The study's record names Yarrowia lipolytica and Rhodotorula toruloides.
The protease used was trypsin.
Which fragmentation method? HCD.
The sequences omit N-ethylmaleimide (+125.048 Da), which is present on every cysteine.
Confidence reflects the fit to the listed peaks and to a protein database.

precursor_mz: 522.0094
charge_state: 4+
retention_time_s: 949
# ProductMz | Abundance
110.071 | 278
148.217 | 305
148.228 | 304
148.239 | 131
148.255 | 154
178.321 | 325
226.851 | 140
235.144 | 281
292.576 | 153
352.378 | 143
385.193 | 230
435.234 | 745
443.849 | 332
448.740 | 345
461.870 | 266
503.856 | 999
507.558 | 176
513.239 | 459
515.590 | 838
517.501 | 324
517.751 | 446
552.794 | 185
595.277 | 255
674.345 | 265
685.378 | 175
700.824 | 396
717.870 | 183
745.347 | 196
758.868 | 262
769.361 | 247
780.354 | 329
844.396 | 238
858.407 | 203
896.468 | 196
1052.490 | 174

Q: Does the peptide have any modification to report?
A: No, there is none to report.

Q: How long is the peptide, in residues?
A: Residue count: 18.

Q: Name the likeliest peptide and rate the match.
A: NRNPSTSSHAHPNHLPYR - confident

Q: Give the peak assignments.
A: 110.071 (imm. H), 385.193 (b3), 435.234 (y3), 448.740 (y7++), 513.239 (b14+++), 517.501 (prec-H2O++++), 517.751 (prec-NH3++++), 552.794 (y9++), 595.277 (b11++), 685.378 (y5), 700.824 (b13++), 758.868 (y13++), 769.361 (b14++), 844.396 (b8), 896.468 (y7), 1052.490 (b10)

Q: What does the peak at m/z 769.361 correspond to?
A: The ion at m/z 769.361 is b14++, corresponding to the first 14 residues (NRNPSTSSHAHPNH), charge 2+.